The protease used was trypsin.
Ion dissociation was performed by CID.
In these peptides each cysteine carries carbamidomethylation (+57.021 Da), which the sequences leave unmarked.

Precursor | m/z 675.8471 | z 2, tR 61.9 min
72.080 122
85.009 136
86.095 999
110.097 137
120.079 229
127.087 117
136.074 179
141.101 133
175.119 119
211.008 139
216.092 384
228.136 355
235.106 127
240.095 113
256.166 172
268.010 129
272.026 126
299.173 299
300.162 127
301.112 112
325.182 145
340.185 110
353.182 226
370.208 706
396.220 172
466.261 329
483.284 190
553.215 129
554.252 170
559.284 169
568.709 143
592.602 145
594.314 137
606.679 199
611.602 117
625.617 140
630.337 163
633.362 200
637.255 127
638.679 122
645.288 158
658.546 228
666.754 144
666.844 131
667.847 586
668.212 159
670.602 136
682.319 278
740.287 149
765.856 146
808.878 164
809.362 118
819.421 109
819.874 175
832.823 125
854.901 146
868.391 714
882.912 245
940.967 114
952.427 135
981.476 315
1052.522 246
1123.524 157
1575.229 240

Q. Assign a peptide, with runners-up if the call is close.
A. LNAALWQYSER
Probability correct: 0.99
Not ruled out: none in contention

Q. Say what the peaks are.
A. immonium L/I 86.10; y6 868.39; b4 370.21; b2 228.14; b5-NH3 466.26; y7 981.48; b3 299.17; y5 682.32; y8 1052.52; b4-NH3 353.18; b5 483.28; immonium Y 136.07; int. AAL 256.17; y4 554.25; precursor-H2O^2 666.84; y1 175.12

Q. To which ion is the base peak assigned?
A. The ion immonium L/I gives the peak at m/z 86.095; it corresponds to the immonium ion of leucine or isoleucine.

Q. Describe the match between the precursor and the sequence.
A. theoretical_mz=675.8437; error=+5.1 ppm.

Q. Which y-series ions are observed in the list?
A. y1, y4, y5, y6, y7 and y8.